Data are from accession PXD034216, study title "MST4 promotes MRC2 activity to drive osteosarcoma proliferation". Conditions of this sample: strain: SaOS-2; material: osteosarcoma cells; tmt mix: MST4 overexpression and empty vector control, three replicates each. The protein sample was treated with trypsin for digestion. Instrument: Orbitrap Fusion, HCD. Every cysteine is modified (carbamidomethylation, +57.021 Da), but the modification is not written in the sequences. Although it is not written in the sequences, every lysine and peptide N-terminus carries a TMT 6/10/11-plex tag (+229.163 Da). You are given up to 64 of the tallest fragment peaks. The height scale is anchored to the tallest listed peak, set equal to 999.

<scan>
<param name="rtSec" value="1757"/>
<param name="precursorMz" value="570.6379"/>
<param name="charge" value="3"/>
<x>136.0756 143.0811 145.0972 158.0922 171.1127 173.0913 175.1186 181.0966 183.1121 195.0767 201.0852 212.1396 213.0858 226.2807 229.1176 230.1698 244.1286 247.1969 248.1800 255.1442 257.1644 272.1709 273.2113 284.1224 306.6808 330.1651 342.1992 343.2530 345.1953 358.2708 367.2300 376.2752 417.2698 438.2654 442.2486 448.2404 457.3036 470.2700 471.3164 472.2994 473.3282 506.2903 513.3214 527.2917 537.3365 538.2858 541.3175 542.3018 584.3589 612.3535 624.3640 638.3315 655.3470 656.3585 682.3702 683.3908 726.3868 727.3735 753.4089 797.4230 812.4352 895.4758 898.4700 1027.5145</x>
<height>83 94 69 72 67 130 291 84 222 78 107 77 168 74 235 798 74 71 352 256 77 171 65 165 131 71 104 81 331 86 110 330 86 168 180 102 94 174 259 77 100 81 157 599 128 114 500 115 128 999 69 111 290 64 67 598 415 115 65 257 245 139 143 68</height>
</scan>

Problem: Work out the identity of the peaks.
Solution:
143.08: int AA
145.10: int TA-28
158.09: y1-17
171.11: int VA
173.09: int TA
175.12: y1
201.09: int AE
230.17: intact tag
244.13: int TAA
255.14: y2-17
272.17: y2
345.20: b1
442.25: b2
470.27: y4
513.32: a3
527.29: y5
541.32: b3
584.36: a4
612.35: b4
655.35: y6
683.39: b5
726.39: y7
797.42: y8
812.44: b6
895.48: b7-18
898.47: y9
1027.51: y10

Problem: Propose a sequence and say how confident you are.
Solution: DPVAAETAAQGPTPR - 99%

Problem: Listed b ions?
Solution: b1, b2, b3, b4, b5 and b6.